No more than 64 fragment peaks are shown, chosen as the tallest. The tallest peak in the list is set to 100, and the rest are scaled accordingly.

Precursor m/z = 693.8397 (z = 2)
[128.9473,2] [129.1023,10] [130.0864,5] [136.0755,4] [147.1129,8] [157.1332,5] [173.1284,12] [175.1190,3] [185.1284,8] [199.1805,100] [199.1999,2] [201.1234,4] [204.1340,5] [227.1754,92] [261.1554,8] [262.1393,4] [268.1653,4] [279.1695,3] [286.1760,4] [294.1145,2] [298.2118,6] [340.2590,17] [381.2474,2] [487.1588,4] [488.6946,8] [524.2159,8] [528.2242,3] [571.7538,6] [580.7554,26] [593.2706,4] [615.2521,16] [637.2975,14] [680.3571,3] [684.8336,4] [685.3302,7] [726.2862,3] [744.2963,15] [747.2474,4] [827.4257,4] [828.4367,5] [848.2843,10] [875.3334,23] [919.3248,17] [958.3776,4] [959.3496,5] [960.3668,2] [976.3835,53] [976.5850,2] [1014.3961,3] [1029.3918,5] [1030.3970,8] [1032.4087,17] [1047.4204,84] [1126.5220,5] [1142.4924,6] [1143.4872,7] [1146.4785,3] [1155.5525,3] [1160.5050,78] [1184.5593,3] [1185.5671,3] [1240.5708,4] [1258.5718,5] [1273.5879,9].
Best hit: LLLATMESMNGGK plus a sodium ion in place of a proton (+21.982 Da), site not determined 0.90
Source protein: Aldehyde dehydrogenase 1A1 (ALDH1A1, P00352) | Organism: Homo sapiens
Matched peaks: 147.11 = y1+, 204.13 = y2+, 261.16 = y3+, 593.27 = y6+, 744.30 = y7+, 875.33 = y8+, 976.38 = y9+, 488.69 = y9++, 1047.42 = y10+, 524.22 = y10++, 1160.51 = y11+, 580.76 = y11++, 1273.59 = y12+, 637.30 = y12++, 227.18 = b2+, 340.26 = b3+, 1126.52 = b10+, 1240.57 = b12+, 129.10 = y1-H2O+, 130.09 = y1-NH3+, 726.29 = y7-H2O+, 958.38 = y9-H2O+, 959.35 = y9-NH3+, 1030.40 = y10-NH3+, 1142.49 = y11-H2O+, 1143.49 = y11-NH3+, 571.75 = y11-H2O++, 199.18 = a2+, 684.83 = precursor-H2O++, 685.33 = precursor-NH3++, 157.13 = internal-LA-CO, 185.13 = internal-LA, 268.17 = internal-LAT-H2O, 286.18 = internal-LAT, 298.21 = internal-LLA

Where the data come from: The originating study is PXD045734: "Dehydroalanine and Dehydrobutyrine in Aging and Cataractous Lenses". The sample under study is from Homo sapiens. Sample details: material: lens fiber cells; extract: urea-insoluble fraction. Digest: trypsin. Which instrument and fragmentation? Q Exactive and HCD.